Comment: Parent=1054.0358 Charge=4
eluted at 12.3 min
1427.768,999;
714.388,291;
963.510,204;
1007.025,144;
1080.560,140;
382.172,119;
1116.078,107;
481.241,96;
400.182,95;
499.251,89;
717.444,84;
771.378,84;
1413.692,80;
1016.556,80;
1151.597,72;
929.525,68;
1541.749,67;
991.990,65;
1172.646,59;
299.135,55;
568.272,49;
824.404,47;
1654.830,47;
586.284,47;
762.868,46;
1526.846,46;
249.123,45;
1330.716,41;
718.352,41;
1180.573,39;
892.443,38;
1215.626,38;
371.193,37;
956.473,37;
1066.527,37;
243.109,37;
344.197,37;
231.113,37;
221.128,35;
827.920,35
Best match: FTLNQNPINHYAQIEQAAFSPSNTVPGTGVSPDKMLLGR, 0.90
Theoretical neutral mass: 4212.1062 Da; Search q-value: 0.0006; Observed mass: 4212.114 Da; Order not fixed by the main ion series: F1-T2, L3-N6, P7-A12, P21-T24, G27-T28, G29-V30, P32-D33, K34-R39
What each peak is:
mz,ion
717.444,y6
929.525,y8
1016.556,y9
1172.646,y11
1330.716,y13
1427.768,y14
714.388,y14²⁺
1526.846,y15
963.510,y19²⁺
1007.025,y20²⁺
1080.560,y21²⁺
1116.078,y22²⁺
1151.597,y23²⁺
1215.626,y24²⁺
249.123,b2
718.352,b6
1413.692,b12
1541.749,b13
771.378,b13²⁺
1654.830,b14
827.920,b14²⁺
892.443,b15²⁺
956.473,b16²⁺
991.990,b17²⁺
231.113,b2-H2O
344.197,b3-H2O
762.868,b13-NH3²⁺
221.128,a2
243.109,int NQ
299.135,int PSN
371.193,int QIE
400.182,int EQAA
499.251,int QIEQ

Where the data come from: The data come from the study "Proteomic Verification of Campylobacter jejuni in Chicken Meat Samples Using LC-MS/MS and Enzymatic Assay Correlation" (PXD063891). Conditions of this sample: material: bacterial colonies isolated from retail chicken meat; medium: selective agar, microaerobic, 37 °C; extract: whole-cell lysate, in-gel trypsin digest. The proteins had been digested by trypsin. Acquisition was done on Orbitrap Exploris 240.